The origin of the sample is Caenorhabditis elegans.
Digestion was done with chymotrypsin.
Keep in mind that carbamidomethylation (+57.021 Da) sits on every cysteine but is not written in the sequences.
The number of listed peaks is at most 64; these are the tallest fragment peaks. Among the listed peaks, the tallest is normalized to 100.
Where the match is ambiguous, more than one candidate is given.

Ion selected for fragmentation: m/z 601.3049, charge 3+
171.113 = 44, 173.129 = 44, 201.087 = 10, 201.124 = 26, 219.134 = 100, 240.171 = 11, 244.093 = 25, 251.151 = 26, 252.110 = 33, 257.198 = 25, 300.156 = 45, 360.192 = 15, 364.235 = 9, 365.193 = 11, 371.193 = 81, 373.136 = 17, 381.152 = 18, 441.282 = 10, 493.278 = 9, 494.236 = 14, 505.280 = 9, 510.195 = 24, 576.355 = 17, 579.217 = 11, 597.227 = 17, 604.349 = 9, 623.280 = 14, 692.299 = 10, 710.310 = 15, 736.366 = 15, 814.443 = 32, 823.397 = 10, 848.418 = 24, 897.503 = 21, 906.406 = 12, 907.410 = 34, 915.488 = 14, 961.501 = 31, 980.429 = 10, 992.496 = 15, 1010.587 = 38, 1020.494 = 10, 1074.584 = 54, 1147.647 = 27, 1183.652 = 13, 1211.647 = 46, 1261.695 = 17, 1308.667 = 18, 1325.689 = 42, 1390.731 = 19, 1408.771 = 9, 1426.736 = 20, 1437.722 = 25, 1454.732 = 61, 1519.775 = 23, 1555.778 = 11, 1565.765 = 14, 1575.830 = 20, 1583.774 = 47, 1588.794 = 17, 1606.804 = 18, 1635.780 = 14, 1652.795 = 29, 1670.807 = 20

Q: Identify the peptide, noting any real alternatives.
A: KKTM[Oxidation]VDEILHNEESL [very high]

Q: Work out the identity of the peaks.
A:
y2	219.134
b2	257.198
b4	505.280
b5	604.349
b6^2	360.192
b7	848.418
b8	961.501
b9	1074.584
b10	1211.647
b11	1325.689
b12	1454.732
b13	1583.774
b14	1670.807
y2-18	201.124
y6-18	710.310
y7-18	823.397
b2-17	240.171
b3-17^2	171.113
b4-64	441.282
b8-64	897.503
b9-64	1010.587
b10-64	1147.647
b11-64	1261.695
b11-17	1308.667
b12-64	1390.731
b13-64	1519.775
b13-18	1565.765
b14-64	1606.804
b14-18	1652.795
a5	576.355
a10	1183.652
a12	1426.736
a13	1555.778
int. NE	244.093
int. LH	251.151
int. HN	252.110
int. ILH	364.235
int. LHN	365.193
int. NEE	373.136
int. HNE	381.152
int. EILH	493.278
int. LHNE	494.236
int. HNEE	510.195

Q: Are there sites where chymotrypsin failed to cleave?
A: 1 (after L9).

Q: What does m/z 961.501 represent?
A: Peak m/z 961.501 -> b8: the first 8 residues (KKTMVDEI), charge 1+.

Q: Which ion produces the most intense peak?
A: m/z 219.134 represents y2, namely the last 2 residues (SL), charge 1+.